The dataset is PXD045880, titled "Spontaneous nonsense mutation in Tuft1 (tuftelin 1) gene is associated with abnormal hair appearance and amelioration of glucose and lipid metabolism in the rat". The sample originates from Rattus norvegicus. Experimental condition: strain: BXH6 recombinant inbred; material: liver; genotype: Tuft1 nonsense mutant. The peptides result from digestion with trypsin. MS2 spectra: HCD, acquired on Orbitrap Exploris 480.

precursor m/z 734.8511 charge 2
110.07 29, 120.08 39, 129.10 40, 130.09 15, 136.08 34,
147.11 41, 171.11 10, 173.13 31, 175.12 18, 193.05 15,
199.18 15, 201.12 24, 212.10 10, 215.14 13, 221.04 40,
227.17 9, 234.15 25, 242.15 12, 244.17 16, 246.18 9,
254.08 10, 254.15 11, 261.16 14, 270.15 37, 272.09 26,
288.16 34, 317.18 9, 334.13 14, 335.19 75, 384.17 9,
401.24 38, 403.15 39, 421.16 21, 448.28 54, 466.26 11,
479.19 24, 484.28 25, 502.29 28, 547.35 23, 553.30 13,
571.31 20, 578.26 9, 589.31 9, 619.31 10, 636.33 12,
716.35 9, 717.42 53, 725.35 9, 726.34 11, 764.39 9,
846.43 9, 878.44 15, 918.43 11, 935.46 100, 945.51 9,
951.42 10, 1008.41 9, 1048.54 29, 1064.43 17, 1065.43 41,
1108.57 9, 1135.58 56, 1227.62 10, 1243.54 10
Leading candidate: AC(+45.99)ISIGNQNFEVK
Estimated probability: 99%
Modified residues: methylthio (MMTS) blocking on C2
Molecular formula: C62H101N17O20S2
Precursor error: +1.8 ppm
Matched intensity: 36%
Assigned peaks: Imm-F = 120.08, y(1)-H2O = 129.10, y(1)-NH3 = 130.09, y(1) = 147.11, a(2) = 193.05, b(2) = 221.04, y(2) = 246.18, b(3) = 334.13, b(4)-H2O = 403.15, b(4) = 421.16, y(5)-NH3 = 619.31, y(5) = 636.33, p-NH3(2+) = 726.34, y(6) = 764.39, y(7) = 878.44, y(8)-NH3 = 918.43, y(8) = 935.46, y(9) = 1048.54, y(10) = 1135.58